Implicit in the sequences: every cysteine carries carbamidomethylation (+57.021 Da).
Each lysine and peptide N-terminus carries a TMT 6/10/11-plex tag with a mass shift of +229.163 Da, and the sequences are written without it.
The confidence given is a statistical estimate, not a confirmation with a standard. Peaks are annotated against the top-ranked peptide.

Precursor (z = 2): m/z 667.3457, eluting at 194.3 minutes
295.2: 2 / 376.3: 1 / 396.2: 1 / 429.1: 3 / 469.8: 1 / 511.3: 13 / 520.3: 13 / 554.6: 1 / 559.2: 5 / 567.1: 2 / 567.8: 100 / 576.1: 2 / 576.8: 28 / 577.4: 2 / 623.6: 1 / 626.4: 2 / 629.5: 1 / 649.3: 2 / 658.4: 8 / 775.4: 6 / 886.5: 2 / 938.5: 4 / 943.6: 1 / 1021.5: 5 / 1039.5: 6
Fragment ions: 295.2 y2, 396.2 y3, 559.2 y4, 775.4 b5, 938.5 b6, 1021.5 b7-H2O, 1039.5 b7
Suggested sequence: EYGPVYTLY - high, 90%
PTMs: only the fixed ones; Molecular formula: C62[13C]4H93N10[15N]O18; Theoretical neutral mass: 1332.6805 Da; Mass error: -2.7 ppm; Share of listed intensity explained: 14%; Observed mass: 1332.677 Da; Peptide ends: one end was not made by the enzyme; Order not shown by the fragments: E1-V5, L8-Y9

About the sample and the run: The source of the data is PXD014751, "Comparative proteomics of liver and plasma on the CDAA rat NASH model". Source organism: Rattus norvegicus. Sample conditions: strain: Han Wistar (RjHan:WI); time: 12 weeks on diet; diet: CDAA and CSAA animals mixed in one TMT plex. The proteins had been digested by trypsin. Instrument = Orbitrap Fusion Lumos; fragmentation = CID. Fragment tolerance: 0.5 m/z.